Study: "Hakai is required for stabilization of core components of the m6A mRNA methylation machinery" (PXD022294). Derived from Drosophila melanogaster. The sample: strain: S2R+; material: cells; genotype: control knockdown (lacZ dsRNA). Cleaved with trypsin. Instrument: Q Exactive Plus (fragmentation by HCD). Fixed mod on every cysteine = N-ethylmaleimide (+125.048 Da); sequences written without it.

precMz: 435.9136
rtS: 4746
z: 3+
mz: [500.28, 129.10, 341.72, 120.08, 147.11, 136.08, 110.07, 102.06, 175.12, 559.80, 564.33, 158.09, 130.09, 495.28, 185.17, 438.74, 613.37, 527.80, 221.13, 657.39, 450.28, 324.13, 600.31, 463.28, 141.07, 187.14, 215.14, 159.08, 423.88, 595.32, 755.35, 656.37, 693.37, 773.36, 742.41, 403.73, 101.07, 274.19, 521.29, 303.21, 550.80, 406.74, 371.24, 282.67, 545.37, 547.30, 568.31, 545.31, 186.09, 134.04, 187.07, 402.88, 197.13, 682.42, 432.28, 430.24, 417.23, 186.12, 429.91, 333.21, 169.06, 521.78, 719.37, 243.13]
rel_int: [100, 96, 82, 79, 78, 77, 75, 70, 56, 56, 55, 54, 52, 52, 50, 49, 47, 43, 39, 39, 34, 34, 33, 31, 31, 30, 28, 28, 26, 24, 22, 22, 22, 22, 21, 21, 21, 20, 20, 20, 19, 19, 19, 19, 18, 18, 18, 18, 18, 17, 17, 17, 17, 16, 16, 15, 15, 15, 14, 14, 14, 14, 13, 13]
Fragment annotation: 175.12 [y1], 303.21 [y2], 450.28 [y3], 564.33 [y4], 282.67 [y4^2+], 693.37 [y5], 403.73 [y6^2+], 371.24 [b3], 186.12 [b3^2+], 500.28 [b4], 613.37 [b5], 742.41 [b6], 158.09 [y1-NH3], 547.30 [y4-NH3], 429.91 [precursor-H2O^3+], 430.24 [precursor-NH3^3+], 102.06 [imm(E)], 120.08 [imm(F)]
Top hit: TRLEIENFKR (very strong, 99%)
Mass error: -0.9 ppm
Cleavages seen: 7 of 9
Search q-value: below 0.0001
Organism: Drosophila melanogaster
Precursor neutral mass: 1304.719 Da
Order not shown by the fragments: T1-L3